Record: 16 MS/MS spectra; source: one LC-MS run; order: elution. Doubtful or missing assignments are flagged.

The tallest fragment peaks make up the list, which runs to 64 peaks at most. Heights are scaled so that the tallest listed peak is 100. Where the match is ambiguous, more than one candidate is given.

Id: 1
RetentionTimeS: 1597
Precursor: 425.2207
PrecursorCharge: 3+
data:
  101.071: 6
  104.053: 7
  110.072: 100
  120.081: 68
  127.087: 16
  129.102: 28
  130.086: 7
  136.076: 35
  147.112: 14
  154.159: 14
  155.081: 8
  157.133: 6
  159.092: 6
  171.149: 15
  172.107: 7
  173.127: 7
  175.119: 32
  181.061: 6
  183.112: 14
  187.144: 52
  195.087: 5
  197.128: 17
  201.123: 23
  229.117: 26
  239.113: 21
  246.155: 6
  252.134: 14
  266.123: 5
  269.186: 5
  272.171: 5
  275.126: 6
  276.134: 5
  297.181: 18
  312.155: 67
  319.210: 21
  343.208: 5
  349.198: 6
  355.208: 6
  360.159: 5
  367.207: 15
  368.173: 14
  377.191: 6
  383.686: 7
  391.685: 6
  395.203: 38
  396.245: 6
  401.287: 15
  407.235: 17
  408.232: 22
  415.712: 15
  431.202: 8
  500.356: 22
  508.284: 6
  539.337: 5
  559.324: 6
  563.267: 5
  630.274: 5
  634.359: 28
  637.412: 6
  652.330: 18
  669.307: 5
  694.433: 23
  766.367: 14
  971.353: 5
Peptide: HTGVIPTHHQF
Chance of being right: 70%
Also possible: something unlisted 30%
Ions assigned:
101.071 → Imm-Q
110.072 → Imm-H
120.081 → Imm-F
239.113 → b2
276.134 → y2-18
367.207 → a4
377.191 → b4-18
383.686 → y6^2
395.203 → b4
431.202 → y3
508.284 → b5
669.307 → y5
766.367 → y6

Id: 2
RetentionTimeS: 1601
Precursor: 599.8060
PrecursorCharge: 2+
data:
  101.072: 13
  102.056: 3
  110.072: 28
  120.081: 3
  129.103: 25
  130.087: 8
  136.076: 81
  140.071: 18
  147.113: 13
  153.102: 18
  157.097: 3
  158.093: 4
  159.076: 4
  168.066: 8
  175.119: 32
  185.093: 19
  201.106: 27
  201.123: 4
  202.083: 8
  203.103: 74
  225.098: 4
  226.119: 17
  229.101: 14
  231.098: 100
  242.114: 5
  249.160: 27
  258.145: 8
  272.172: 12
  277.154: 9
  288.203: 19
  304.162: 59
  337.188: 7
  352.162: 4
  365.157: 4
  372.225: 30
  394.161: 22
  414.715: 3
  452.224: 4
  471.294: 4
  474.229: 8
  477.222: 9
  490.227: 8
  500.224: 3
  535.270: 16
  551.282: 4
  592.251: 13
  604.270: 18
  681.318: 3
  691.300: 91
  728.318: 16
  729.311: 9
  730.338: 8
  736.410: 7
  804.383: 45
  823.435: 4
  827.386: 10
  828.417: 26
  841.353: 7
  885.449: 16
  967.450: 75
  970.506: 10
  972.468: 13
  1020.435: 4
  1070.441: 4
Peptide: PMFSHQVPQK
Chance of being right: 95%
Bonds covered: 7 of 9
Organism: Homo sapiens
Ions assigned:
101.072 → Imm-Q
110.072 → Imm-H
120.081 → Imm-F
129.103 → y1-18
130.087 → y1-17
147.113 → y1
201.106 → a2
229.101 → b2
258.145 → y2-17
372.225 → y3
471.294 → y4
551.282 → y9^2
728.318 → b6
736.410 → y6
823.435 → y7
827.386 → b7
970.506 → y8

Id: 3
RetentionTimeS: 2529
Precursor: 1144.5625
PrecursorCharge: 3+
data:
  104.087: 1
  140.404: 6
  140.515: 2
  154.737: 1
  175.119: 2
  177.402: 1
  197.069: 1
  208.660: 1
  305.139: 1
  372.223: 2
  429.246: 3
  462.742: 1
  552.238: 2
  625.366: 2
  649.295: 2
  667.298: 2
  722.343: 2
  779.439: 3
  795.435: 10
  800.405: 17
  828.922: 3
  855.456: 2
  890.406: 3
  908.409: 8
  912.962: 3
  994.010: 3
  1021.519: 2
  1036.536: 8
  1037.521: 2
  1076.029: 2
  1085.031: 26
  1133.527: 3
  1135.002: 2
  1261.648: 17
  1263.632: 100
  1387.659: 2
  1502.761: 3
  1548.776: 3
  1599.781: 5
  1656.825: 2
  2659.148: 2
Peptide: none found

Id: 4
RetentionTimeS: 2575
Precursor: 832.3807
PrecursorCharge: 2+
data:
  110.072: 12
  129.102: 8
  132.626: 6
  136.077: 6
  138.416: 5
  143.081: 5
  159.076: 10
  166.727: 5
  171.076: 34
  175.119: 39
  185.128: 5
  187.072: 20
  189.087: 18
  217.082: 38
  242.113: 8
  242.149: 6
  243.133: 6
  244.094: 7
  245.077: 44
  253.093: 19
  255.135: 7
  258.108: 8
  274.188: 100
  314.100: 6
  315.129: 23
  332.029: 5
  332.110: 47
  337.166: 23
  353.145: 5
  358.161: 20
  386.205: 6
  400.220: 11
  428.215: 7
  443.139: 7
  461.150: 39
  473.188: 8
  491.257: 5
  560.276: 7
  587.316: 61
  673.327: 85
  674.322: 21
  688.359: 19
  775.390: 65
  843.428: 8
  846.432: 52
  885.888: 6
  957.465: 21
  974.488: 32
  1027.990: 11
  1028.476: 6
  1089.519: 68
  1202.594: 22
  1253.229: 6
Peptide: SEDELDQASTPTDVR as its M+1 isotope
Chance of being right: 99%
Bonds covered: 11 of 14
Organism: Homo sapiens
Ions assigned:
159.076 → internal AS
175.119 → y1
189.087 → a2
217.082 → b2
243.133 → internal EL
244.094 → internal DQ
245.077 → internal ED
274.188 → y2
314.100 → b3-18
315.129 → internal DQA
332.110 → b3
358.161 → internal DEL
428.215 → internal LDQA
443.139 → b4-18
461.150 → b4
473.188 → internal DELD
587.316 → y5
688.359 → y6
775.390 → y7
846.432 → y8
957.465 → y9-17
974.488 → y9
1089.519 → y10
1202.594 → y11

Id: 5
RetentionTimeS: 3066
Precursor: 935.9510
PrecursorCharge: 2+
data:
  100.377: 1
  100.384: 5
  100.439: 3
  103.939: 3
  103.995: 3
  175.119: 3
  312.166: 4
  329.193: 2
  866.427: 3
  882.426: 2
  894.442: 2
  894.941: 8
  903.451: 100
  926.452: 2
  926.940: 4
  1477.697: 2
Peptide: no confident match

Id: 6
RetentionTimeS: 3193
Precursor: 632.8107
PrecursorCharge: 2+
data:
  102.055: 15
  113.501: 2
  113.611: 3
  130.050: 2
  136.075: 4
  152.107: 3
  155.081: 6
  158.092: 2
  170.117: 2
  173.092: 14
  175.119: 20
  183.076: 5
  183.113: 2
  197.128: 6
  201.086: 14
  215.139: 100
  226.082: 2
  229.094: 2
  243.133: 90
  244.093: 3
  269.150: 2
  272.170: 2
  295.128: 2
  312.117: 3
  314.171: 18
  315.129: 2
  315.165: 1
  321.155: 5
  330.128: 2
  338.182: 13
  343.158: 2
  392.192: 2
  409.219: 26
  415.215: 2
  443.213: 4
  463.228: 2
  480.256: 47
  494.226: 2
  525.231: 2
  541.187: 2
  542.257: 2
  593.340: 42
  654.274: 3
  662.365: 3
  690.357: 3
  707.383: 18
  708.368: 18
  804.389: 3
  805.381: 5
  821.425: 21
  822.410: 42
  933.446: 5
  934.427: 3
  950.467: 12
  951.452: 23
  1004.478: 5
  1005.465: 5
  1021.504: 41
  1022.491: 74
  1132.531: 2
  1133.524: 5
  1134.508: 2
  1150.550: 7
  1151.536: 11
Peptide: LEAENN(+0.98)LAAYR
Chance of being right: 55%
Also possible: LEAEN(+0.98)NLAAYR 40%
The peaks do not settle the modification site.
Organism: Homo sapiens
Ions assigned (first sequence):
102.055 → Imm-E
136.075 → Imm-Y
158.092 → y1-17
173.092 → internal EA-28
175.119 → y1
183.076 → internal EA-18
201.086 → internal EA
215.139 → a2
226.082 → internal EN-18
243.133 → b2
244.093 → internal EN
312.117 → internal EAE-18
314.171 → b3
315.129 → internal AEN
321.155 → y2-17
330.128 → internal EAE
338.182 → y2
343.158 → internal NN(+0.98)L
392.192 → y3-17
409.219 → y3
415.215 → a4
443.213 → b4
463.228 → y4-17
480.256 → y4
593.340 → y5
654.274 → b6-18
708.368 → y6
805.381 → y7-17
822.410 → y7
933.446 → y8-18
934.427 → y8-17
951.452 → y8
1004.478 → y9-18
1005.465 → y9-17
1022.491 → y9
1133.524 → y10-18
1134.508 → y10-17
1151.536 → y10

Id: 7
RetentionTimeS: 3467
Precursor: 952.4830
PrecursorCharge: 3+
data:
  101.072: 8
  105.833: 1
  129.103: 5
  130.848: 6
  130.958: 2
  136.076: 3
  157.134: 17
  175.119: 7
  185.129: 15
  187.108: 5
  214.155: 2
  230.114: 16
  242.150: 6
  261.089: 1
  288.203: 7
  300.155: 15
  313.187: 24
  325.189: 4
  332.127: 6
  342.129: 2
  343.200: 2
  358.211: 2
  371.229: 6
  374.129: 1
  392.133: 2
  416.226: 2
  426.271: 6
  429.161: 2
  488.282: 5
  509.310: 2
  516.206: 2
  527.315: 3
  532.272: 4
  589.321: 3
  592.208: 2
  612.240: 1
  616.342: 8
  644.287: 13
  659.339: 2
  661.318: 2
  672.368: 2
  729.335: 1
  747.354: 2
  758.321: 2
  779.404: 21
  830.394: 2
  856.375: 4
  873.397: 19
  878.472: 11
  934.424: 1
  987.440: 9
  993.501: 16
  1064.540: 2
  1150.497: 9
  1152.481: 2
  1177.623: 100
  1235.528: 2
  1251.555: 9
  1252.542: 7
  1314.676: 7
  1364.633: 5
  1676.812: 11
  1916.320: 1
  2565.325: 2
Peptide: LAKTSDVYWVLQDPVYEDLLSENR as its M+2 isotope
Chance of being right: 20%
Also possible: LAKTSDVYWLVQDPVYEDLLSENR as its M+2 isotope 10%; LAKTSDVYWVLQDPVYEDLLSEN(+0.98)R as its M+1 isotope 5%; something unlisted 65%
Ions assigned (first sequence):
101.072 → Imm-Q
136.076 → Imm-Y
157.134 → a2
175.119 → y1
185.129 → b2
242.150 → b5-18^2
300.155 → b6-17^2
358.211 → b7^2
616.342 → b6
878.472 → b8
1064.540 → b9
2565.325 → b22

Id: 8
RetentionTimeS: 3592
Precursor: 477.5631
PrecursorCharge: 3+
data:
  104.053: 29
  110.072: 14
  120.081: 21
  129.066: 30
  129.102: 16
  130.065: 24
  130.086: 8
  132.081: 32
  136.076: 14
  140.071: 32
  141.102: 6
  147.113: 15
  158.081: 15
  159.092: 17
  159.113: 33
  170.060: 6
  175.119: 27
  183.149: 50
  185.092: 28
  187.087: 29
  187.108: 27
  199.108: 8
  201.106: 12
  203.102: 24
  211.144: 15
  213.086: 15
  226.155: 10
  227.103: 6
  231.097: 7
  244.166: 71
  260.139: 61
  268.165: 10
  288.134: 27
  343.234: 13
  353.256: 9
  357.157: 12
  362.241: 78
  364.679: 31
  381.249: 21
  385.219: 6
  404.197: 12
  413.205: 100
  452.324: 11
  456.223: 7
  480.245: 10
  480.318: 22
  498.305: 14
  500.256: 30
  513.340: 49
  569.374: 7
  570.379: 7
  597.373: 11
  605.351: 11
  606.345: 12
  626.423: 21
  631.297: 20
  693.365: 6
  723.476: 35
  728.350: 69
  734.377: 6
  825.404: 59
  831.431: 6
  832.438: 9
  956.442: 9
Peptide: TWSVMPPMSTHR as its M+1 isotope
Chance of being right: 99%
Bonds covered: 7 of 11
Organism: Homo sapiens
Ions assigned:
104.053 → Imm-M
110.072 → Imm-H
159.092 → Imm-W
175.119 → y1
260.139 → a2
288.134 → b2
357.157 → b3-18
364.679 → y6^2
404.197 → y7-18^2
413.205 → y7^2
456.223 → b4-18
500.256 → y4
631.297 → y5
728.350 → y6
825.404 → y7
956.442 → y8

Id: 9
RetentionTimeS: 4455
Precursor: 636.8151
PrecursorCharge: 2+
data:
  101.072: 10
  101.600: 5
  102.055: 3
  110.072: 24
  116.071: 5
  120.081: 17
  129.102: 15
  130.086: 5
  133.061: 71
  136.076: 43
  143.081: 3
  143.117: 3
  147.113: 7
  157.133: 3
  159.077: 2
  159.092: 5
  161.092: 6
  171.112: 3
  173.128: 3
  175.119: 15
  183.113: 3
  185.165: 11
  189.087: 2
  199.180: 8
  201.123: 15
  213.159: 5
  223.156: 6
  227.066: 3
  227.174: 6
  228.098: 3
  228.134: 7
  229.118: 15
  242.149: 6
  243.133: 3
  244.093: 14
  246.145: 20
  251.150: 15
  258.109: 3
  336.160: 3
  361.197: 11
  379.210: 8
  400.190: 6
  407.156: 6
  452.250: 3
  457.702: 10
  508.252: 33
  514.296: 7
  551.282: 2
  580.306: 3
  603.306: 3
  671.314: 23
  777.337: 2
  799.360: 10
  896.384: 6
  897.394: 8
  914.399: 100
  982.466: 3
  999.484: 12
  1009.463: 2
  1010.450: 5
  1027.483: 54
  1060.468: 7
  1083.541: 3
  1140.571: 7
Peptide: HLQEYQDLLN
Chance of being right: 99%
Bonds covered: 8 of 9
Organism: Homo sapiens
Ions assigned:
101.072 → Imm-Q
102.055 → Imm-E
110.072 → Imm-H
133.061 → y1
136.076 → Imm-Y
199.180 → internal LL-28
223.156 → a2
227.174 → internal LL
228.134 → y2-18
229.118 → y2-17
242.149 → internal LQ
244.093 → internal QD
246.145 → y2
251.150 → b2
258.109 → internal QE
336.160 → b5^2
361.197 → b3-18
379.210 → b3
400.190 → b6^2
407.156 → internal YQD
457.702 → b7^2
508.252 → b4
671.314 → b5
896.384 → b7-18
914.399 → b7
999.484 → a8
1010.450 → b8-17
1027.483 → b8
1140.571 → b9

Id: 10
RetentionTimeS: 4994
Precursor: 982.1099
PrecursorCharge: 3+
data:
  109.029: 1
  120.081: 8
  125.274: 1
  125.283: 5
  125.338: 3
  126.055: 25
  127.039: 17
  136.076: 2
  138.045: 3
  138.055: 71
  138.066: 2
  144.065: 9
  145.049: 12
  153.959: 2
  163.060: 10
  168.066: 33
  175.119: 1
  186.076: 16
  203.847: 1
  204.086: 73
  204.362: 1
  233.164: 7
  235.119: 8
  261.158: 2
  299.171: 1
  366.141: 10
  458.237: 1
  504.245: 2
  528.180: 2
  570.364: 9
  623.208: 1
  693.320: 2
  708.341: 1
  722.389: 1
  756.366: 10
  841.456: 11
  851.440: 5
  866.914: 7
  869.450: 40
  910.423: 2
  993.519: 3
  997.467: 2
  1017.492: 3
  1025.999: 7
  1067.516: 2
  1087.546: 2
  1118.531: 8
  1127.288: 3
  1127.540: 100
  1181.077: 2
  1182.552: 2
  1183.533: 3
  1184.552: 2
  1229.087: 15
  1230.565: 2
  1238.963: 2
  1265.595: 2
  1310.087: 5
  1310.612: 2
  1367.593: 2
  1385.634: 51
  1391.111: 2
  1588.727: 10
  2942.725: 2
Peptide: no confident match

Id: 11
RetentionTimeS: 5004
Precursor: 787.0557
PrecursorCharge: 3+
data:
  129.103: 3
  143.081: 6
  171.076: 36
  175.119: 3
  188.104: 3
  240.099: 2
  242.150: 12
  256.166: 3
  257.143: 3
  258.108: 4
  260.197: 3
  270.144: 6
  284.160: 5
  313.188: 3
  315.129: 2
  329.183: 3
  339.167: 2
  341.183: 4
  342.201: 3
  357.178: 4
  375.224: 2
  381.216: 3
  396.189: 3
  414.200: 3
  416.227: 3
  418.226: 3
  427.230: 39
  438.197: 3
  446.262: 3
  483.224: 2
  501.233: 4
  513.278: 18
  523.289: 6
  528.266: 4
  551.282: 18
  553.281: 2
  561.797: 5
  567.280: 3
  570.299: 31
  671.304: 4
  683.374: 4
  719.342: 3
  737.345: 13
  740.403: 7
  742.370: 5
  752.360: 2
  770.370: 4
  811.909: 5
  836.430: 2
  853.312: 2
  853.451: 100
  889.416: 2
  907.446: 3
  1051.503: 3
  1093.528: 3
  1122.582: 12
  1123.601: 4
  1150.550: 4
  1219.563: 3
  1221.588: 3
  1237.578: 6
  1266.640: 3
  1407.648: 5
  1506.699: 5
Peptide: GEP(+15.99)GPP(+15.99)GLP(+15.99)GSVGSP(+15.99)GVP(+15.99)GIGPP(+15.99)GAR
Chance of being right: 25%
Also possible: something unlisted 75%
Ions assigned:
143.081 → internal P(+15.99)G-28
171.076 → internal P(+15.99)G
175.119 → y1
240.099 → internal P(+15.99)GS-18
257.143 → y5^2
258.108 → internal P(+15.99)GS
270.144 → internal P(+15.99)GV
284.160 → internal P(+15.99)GL
315.129 → internal GSP(+15.99)G
339.167 → internal PP(+15.99)GA
341.183 → internal GLP(+15.99)G
342.201 → y7^2
357.178 → internal P(+15.99)GSV
381.216 → internal PP(+15.99)GL
414.200 → internal P(+15.99)GSVG
416.227 → y4
427.230 → y9^2
438.197 → internal P(+15.99)GPP(+15.99)G
501.233 → internal P(+15.99)GSVGS
513.278 → y5
551.282 → internal P(+15.99)GPP(+15.99)GL
553.281 → y6-17
561.797 → y12^2
570.299 → y6
683.374 → y7
719.342 → b8-18
737.345 → b8
740.403 → y8
811.909 → y18^2
836.430 → y9-17
853.451 → y9
889.416 → b10-18
1093.528 → b12
1122.582 → y12
1150.550 → b13
1219.563 → b14-18
1237.578 → b14
1266.640 → y14
1407.648 → b16
1506.699 → b17

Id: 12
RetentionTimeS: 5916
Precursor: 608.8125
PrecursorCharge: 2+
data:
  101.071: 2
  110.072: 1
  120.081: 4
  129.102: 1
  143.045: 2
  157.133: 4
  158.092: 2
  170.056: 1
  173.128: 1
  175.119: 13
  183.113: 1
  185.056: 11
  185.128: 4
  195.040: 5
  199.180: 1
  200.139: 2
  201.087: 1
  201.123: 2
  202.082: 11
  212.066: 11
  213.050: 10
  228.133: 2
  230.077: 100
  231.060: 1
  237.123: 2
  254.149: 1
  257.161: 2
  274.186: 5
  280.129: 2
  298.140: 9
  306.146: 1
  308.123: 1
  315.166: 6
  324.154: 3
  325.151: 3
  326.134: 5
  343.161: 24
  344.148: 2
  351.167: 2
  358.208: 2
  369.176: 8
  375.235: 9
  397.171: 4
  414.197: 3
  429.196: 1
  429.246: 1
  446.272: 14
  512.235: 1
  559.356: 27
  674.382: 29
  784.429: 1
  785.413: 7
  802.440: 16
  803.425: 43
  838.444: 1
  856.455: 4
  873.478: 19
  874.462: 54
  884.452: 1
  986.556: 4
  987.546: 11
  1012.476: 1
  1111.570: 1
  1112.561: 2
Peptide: DNLAQ(+0.98)DLATVR
Chance of being right: 95%
Bonds covered: 9 of 10
Organism: Homo sapiens
Ions assigned:
157.133 → internal LA-28
158.092 → y1-17
173.128 → internal TV-28
175.119 → y1
183.113 → internal TV-18
185.128 → internal LA
200.139 → internal NL-28
201.087 → internal AQ(+0.98)
201.123 → internal TV
202.082 → a2
212.066 → b2-18
213.050 → b2-17
228.133 → internal NL
230.077 → b2
257.161 → y2-17
274.186 → y2
315.166 → a3
325.151 → b3-18
326.134 → b3-17
343.161 → b3
358.208 → y3-17
375.235 → y3
397.171 → b4-17
414.197 → b4
429.196 → internal LAQ(+0.98)D
429.246 → y4-17
446.272 → y4
559.356 → y5
674.382 → y6
785.413 → y7-18
803.425 → y7
856.455 → y8-18
874.462 → y8
987.546 → y9

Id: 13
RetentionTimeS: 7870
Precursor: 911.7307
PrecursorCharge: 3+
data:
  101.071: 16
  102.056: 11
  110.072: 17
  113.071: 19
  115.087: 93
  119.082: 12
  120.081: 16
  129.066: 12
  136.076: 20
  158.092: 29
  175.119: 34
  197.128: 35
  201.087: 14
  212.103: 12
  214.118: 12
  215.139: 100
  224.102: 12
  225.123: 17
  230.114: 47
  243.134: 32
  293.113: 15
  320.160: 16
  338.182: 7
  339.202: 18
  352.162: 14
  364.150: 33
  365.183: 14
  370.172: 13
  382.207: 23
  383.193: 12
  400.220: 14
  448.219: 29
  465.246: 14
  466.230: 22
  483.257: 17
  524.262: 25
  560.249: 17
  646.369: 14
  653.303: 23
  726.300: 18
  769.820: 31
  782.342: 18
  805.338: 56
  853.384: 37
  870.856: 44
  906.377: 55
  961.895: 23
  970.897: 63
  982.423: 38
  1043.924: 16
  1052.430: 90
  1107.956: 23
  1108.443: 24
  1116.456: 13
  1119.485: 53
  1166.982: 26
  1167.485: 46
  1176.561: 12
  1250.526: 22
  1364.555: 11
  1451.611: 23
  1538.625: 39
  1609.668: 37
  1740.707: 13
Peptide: EIRTQYEAMASSNMHEAEEWYR as its M+2 isotope
Chance of being right: 90%
Also possible: EIRTQ(+0.98)YEAMASSNMHEAEEWYR as its M+1 isotope 10%
Deamidation and a 13C precursor both add about 1 Da.
Bonds covered: 20 of 21
Organism: Homo sapiens
Ions assigned (first sequence):
101.071 → Imm-Q
102.056 → a1
110.072 → Imm-H
136.076 → Imm-Y
158.092 → y1-17
175.119 → y1
201.087 → internal EA
212.103 → internal TQ-18
215.139 → a2
225.123 → b2-18
230.114 → internal TQ
243.134 → b2
293.113 → internal YE
338.182 → y2
364.150 → internal YEA
382.207 → b3-17
483.257 → b4-17
524.262 → y3
560.249 → y8^2
653.303 → y4
726.300 → y11^2
769.820 → y12^2
782.342 → y5
805.338 → y13^2
853.384 → y6
870.856 → y14^2
906.377 → y15^2
961.895 → y16-18^2
970.897 → y16^2
982.423 → y7
1043.924 → y17-17^2
1052.430 → y17^2
1107.956 → y18-17^2
1116.456 → y18^2
1119.485 → y8
1166.982 → y19^2
1167.485 → y19^2 13C
1250.526 → y9
1364.555 → y10
1451.611 → y11
1538.625 → y12
1609.668 → y13
1740.707 → y14

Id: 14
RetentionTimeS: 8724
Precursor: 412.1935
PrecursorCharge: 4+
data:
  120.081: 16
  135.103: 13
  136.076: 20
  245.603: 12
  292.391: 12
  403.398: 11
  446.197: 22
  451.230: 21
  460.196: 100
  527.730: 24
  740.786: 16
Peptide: not identified

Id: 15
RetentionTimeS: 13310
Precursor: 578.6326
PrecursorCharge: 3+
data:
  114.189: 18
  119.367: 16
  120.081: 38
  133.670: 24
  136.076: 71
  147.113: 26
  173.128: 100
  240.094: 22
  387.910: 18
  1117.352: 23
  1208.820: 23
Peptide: unknown

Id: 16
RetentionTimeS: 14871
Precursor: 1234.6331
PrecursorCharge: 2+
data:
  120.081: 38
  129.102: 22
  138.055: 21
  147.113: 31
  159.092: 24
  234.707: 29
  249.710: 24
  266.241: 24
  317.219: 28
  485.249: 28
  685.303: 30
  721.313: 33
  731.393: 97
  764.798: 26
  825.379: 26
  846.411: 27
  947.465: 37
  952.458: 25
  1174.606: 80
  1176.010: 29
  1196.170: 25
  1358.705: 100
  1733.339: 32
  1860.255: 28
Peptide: IGSGSFGDIYLAINITN(+0.98)GEEVAVK
Chance of being right: 90%
Bonds covered: 8 of 23
Organism: Homo sapiens
Ions assigned:
120.081 → Imm-F
129.102 → y1-18
147.113 → y1
317.219 → y3
721.313 → b8
731.393 → y7
846.411 → y8
947.465 → y9
1174.606 → y11
1358.705 → y13

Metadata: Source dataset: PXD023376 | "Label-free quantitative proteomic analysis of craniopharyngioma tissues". Material from Homo sapiens was analysed. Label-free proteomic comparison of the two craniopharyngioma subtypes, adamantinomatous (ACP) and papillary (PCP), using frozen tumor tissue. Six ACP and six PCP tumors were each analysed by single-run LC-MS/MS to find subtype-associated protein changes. Sample details: material: tumor tissue; clinical group: adamantinomatous craniopharyngioma. Peptides were produced with trypsin as the protease. Precursors were fragmented using HCD; instrument: Q Exactive Plus.